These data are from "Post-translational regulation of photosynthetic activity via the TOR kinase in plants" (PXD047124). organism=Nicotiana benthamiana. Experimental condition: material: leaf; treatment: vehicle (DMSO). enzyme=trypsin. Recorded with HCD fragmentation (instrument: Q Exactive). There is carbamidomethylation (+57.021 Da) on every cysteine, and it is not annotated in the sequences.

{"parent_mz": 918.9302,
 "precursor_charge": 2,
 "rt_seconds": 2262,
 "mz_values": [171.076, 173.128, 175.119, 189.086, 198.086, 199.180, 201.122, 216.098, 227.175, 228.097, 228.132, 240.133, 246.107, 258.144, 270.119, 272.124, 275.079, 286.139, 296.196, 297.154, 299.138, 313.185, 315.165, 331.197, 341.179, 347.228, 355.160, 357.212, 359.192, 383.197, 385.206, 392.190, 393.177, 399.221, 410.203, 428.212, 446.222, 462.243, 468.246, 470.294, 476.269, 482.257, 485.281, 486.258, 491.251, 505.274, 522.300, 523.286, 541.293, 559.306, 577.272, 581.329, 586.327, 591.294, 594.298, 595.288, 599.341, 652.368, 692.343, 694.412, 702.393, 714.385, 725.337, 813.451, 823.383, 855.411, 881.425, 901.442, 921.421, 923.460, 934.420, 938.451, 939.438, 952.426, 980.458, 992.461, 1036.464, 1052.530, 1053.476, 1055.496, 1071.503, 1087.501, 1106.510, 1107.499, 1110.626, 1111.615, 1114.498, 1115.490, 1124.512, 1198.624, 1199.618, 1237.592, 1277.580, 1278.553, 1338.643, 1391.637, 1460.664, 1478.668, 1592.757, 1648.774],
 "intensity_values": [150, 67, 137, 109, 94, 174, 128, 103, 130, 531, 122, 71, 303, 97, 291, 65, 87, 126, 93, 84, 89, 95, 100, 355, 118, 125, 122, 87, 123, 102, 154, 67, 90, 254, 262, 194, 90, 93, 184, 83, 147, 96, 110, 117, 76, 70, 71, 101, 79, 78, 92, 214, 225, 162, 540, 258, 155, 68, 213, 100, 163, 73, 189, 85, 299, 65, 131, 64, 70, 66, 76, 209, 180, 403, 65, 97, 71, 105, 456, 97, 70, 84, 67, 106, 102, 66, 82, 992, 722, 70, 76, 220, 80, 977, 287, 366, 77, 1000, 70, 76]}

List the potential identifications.
STGISLYYQ(+0.98)MTDESLK
Confidence: 99%

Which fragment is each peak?
171.08 b2-H2O
189.09 b2
228.10 b3-H2O
240.13 internal GIS-H2O
246.11 b3
258.14 internal GIS
331.20 a4
341.18 b4-H2O
347.23 y3
359.19 b4
428.21 b5-H2O
446.22 b5
476.27 y4
541.29 b6-H2O
559.31 b6
591.29 y5
692.34 y6
823.38 y7
934.42 y8-H2O
952.43 y8
1115.49 y9
1278.55 y10
1391.64 y11
1460.66 y12-H2O
1478.67 y12
1648.77 y14